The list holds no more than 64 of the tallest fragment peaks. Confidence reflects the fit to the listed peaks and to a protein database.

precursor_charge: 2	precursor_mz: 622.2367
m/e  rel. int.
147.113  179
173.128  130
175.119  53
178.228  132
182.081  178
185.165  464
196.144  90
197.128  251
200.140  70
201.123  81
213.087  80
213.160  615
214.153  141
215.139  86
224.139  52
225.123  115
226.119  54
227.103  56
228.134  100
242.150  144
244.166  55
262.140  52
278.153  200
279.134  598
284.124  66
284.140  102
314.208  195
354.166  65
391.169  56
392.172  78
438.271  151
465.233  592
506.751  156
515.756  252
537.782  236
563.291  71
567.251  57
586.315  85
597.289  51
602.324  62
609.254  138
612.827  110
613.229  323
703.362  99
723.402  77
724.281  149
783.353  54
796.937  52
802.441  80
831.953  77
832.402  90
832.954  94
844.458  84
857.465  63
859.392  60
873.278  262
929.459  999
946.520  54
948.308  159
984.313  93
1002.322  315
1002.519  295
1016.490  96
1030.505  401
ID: QIEC[+45.9877]DSEDMK
Confidence in the match: 0.99
Modifications: methylthio (MMTS) blocking on C4
Calculated mass: 1242.4567 Da
Precursor mass error: +1.8 ppm
Bonds covered: 6 of 9
Protein match: THO complex subunit 1 (Thoc1, Q8R3N6)
Protein's organism: Mus musculus
Observed mass: 1242.459 Da
Marked peaks:
prec-H2O(2+) 613.23
y8 1002.32
y7 873.28
y2 278.15
y1 147.11
b8-H2O 948.31
y6 724.28
b2 242.15
a2 214.15
y5 609.25
b2-NH3 225.12
y8-H2O 984.31
b3-NH3 354.17
b2-H2O 224.14
Probably mixed in: VLTPEEQLADK (2+, m/z 621.83): b2 213.16, y2 262.14, b3 314.21, y6 703.36, y7 832.40, y8 929.46, y9 1030.51

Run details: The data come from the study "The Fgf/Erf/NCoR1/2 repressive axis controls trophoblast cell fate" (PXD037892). Sample origin: Mus musculus. Experimental condition: strain: TSGFP trophoblast stem cell line; material: trophoblast stem cells; genotype: Tbl1x-3xFlag overexpression; treatment: PD0325901; dose: 3 µM; extract: anti-FLAG co-immunoprecipitation of nuclear extract, on-bead digest; method: Orbitrap Fusion Lumos. Digestion of the proteins employed trypsin. The data were collected using HCD fragmentation.